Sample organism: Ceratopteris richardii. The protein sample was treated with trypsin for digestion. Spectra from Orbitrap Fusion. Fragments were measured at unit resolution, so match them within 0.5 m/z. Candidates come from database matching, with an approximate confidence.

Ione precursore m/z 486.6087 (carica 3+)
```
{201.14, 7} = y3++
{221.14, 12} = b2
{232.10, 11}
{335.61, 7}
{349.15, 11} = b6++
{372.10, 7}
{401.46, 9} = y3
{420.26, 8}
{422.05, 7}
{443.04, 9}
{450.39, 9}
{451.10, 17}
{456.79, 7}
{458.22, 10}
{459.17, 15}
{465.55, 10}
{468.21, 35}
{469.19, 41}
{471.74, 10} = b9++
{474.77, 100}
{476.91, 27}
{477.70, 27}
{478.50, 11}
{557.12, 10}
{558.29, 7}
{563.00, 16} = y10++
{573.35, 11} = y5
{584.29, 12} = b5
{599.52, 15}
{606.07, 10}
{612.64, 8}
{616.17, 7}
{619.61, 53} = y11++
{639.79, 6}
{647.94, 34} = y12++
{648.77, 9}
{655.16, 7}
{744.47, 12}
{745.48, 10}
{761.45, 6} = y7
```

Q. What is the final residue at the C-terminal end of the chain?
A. That is arginine (R).

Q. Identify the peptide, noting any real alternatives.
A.
* YGLLHISTGDLLR	99%

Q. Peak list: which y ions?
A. y3, y5, y7, y10, y11 and y12.

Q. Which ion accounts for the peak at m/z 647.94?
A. m/z 647.94 corresponds to y12++, i.e. the last 12 residues (GLLHISTGDLLR), charge 2+.

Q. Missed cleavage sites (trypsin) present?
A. Missed sites: 0.

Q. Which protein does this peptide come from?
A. adenylate kinase (KP509_13G038800, A0A8T2TKA4), residues 109 to 121.